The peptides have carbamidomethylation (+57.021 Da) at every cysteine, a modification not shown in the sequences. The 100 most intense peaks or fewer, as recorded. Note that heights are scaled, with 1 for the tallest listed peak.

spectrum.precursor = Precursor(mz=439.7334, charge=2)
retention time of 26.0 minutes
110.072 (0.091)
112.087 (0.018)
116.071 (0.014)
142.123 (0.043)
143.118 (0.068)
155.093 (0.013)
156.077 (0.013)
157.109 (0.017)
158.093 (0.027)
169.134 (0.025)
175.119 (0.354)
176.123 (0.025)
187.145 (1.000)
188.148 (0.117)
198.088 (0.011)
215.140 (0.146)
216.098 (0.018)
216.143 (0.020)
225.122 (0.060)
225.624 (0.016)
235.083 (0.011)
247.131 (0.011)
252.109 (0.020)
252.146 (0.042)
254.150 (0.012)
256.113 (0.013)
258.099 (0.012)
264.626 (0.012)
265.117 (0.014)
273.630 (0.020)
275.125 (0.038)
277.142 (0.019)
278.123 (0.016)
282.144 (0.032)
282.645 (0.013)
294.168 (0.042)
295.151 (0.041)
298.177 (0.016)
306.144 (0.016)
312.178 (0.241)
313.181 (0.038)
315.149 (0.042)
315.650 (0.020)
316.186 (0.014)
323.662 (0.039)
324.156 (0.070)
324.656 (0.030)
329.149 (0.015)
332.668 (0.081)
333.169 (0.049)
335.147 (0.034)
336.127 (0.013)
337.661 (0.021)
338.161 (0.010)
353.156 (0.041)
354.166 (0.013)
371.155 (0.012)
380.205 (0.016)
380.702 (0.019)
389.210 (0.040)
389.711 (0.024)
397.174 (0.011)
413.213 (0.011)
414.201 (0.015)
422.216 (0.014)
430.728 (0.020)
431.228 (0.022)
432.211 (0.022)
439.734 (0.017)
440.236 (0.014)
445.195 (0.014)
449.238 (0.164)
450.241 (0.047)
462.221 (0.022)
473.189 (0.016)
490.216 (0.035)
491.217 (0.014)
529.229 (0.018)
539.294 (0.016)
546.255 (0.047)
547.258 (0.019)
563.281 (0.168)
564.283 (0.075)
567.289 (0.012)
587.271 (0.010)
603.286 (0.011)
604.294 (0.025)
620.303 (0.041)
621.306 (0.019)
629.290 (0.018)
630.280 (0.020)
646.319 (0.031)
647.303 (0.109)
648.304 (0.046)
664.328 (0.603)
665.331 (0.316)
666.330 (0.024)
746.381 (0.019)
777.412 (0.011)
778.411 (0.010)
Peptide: TLTNHHR - very high, 99%
Modified residues: none
Calculated mass: 877.4518 Da
Precursor error: +0.5 ppm
Bond coverage: 6 of 6
From protein: Zinc finger protein 829 (ZNF829, Q3KNS6)
Position in protein: 338-344
Precursor neutral mass: 877.452 Da
Ions assigned:
- imm H, 110.072
- imm R-NH3, 112.087
- y1-H2O, 157.109
- y1-NH3, 158.093
- y1, 175.119
- y1 13C, 176.123
- a2, 187.145
- a2 13C, 188.148
- int(TN-H2O), 198.088
- b2, 215.140
- int(TN), 216.098
- b2 13C, 216.143
- int(HH-CO), 247.131
- int(NH), 252.109
- y4-NH3 2+, 273.630
- int(HH), 275.125
- y4 2+, 282.144
- y4 2+ 13C, 282.645
- y2-H2O, 294.168
- y2-NH3, 295.151
- b3-H2O, 298.177
- y2, 312.178
- y2 13C, 313.181
- b3, 316.186
- y5-H2O 2+, 323.662
- y5-NH3 2+, 324.156
- y5-NH3 2+ 13C, 324.656
- y5 2+, 332.668
- y5 2+ 13C, 333.169
- int(TNH-H2O), 335.147
- int(TNH), 353.156
- y6-H2O 2+, 380.205
- y6 2+, 389.210
- y6 2+ 13C, 389.711
- prec-H2O 2+, 430.728
- y3-H2O, 431.228
- y3-NH3, 432.211
- prec 2+, 439.734
- prec 2+ 13C, 440.236
- y3, 449.238
- y3 13C, 450.241
- int(TNHH), 490.216
- int(TNHH) 13C, 491.217
- a5, 539.294
- y4-NH3, 546.255
- y4-NH3 13C, 547.258
- y4, 563.281
- y4 13C, 564.283
- b5, 567.289
- y5-H2O, 646.319
- y5-NH3, 647.303
- y5-NH3 13C, 648.304
- y5, 664.328
- y5 13C, 665.331
- y5 13C2, 666.330
- y6, 777.412
- y6 13C, 778.411

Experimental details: The sample derives from Homo sapiens. Fragmentation used: HCD.